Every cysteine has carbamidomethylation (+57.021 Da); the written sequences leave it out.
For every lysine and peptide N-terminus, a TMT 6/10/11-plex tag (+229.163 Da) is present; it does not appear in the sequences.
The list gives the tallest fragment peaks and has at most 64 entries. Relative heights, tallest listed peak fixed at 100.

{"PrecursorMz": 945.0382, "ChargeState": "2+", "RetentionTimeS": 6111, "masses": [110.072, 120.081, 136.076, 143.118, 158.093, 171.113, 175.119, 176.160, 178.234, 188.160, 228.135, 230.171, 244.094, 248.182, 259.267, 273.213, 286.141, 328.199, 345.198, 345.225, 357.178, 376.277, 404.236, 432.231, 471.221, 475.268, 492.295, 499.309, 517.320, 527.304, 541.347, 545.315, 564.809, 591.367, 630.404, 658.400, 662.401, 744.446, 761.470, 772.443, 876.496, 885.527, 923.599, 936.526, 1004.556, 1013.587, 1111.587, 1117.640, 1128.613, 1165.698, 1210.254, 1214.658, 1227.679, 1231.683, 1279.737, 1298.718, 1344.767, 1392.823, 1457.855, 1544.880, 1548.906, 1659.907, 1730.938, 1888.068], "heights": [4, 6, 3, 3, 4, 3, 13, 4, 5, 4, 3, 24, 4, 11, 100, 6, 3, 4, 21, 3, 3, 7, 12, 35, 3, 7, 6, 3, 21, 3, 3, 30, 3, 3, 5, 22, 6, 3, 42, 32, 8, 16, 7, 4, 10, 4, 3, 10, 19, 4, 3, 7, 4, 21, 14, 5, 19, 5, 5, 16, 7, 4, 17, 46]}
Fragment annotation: y7+ = 761.47 | b2+ = 432.23 | b5+ = 772.44 | b3+ = 545.32 | whole tag = 230.17 | b4+ = 658.40 | a3+ = 517.32 | b1+ = 345.20 | y11+ = 1231.68 | b8+ = 1128.61 | y12+ = 1344.77 | b6+ = 885.53 | y1+ = 175.12 | a2+ = 404.24 | y9+ = 1004.56 | y10+ = 1117.64 | y8+ = 876.50 | y4-NH3+ = 475.27 | y11-NH3+ = 1214.66 | y6+ = 662.40 | y4+ = 492.30 | immonium F = 120.08 | y13+ = 1457.86 | b10+ = 1298.72 | a4+ = 630.40 | internal QD = 244.09 | precursor-NH3++ = 936.53 | b9+ = 1227.68 | y1-NH3+ = 158.09 | y3-NH3+ = 328.20 | b7+ = 1013.59 | internal LQD = 357.18 | y3+ = 345.23 | internal IN = 228.14 | y7-NH3+ = 744.45 | b8-NH3+ = 1111.59 | internal NLQD = 471.22 | b3-H2O+ = 527.30 | internal DVA = 286.14 | y5+ = 591.37 | internal VA = 171.11 | internal VA-CO = 143.12
Peptide call: DSIINLQDVAVFGLR 0.99
Elemental formula: C82[13C]4H142N21[15N]O25 | Theoretical neutral mass: 1888.0621 Da | Mass error: -0.1 ppm | Intensity explained: 62% | Bonds covered: 13 of 14 | Source protein: Ribosome biogenesis GTPase A (rbgA, O31743) | Protein's organism: Bacillus subtilis | Measured neutral mass: 1888.062 Da

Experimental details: The sample originates from Bacillus subtilis PY79. Recorded for this sample: strain: PY79; material: mature spores; extract: high pH reversed-phase peptide fraction; fraction: 6. The digest was prepared with trypsin. What were the spectra measured on? Orbitrap Fusion.